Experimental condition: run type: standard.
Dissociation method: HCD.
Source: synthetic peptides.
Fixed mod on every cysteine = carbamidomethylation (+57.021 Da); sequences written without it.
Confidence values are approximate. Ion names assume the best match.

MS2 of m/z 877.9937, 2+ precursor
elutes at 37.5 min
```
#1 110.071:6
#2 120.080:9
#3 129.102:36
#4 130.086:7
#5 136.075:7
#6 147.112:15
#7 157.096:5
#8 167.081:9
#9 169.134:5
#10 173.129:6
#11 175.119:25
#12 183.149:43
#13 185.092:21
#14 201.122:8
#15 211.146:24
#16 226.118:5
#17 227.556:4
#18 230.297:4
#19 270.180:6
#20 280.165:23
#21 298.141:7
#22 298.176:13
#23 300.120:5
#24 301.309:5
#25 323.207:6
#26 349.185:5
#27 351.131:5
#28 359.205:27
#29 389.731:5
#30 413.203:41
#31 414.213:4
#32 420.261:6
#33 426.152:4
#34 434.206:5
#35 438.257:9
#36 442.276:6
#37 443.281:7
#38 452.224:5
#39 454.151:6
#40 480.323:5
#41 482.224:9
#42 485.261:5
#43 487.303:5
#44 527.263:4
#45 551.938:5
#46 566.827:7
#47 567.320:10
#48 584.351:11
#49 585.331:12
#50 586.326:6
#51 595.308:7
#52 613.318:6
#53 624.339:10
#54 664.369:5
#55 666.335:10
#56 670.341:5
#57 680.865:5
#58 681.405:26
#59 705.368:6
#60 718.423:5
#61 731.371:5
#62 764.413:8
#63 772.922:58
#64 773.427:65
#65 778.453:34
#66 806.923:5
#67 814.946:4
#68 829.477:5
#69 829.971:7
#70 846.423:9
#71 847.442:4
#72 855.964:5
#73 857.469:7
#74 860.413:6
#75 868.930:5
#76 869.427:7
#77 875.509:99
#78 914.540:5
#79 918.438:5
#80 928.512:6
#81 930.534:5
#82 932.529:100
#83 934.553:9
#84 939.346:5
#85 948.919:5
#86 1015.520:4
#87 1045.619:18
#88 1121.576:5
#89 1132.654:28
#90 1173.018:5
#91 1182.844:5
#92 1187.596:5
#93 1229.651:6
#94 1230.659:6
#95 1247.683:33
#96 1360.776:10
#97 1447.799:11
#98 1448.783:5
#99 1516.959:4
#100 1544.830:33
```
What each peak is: [(175.119, "y1 +R"), (359.205, "y3 +PS"), (487.303, "y4 +K"), (584.351, "y5 +P"), (681.405, "y6 +P"), (778.453, "y7 +P"), (875.509, "y8 +P"), (438.257, "y8^2"), (932.529, "y9 +G"), (1045.619, "y10 +L"), (1132.654, "y11 +S"), (566.827, "y11^2"), (1247.683, "y12 +D"), (624.339, "y12^2"), (1360.776, "y13 +I"), (1447.799, "y14 +S"), (1544.830, "y15 +P"), (772.922, "y15^2"), (829.477, "y16^2 +L"), (211.146, "b2 +PL"), (567.320, "y5-NH3"), (664.369, "y6-NH3"), (1229.651, "y12-H2O"), (1230.659, "y12-NH3"), (764.413, "y15-NH3^2"), (183.149, "a2"), (157.096, "internal PS-CO"), (167.081, "internal PS-H2O"), (173.129, "internal SI-CO"), (185.092, "internal PS"), (201.122, "internal SI"), (280.165, "internal LPS-H2O"), (298.176, "internal LPS"), (323.207, "internal PPK"), (349.185, "internal GPPP"), (413.203, "internal PSID"), (420.261, "internal PPPK"), (613.318, "internal PSIDSL"), (773.427, "y15^2 M+1"), (829.971, "y16^2 M+1")]
Hits:
1) PLPSIDSLGPPPPKPSR [99%]
Mods: none
Chemical formula: C80H131N21O23
Precursor error: +0.1 ppm
Intensity explained: 70%
Bonds covered: 15 of 16
Measured neutral mass: 1753.973 Da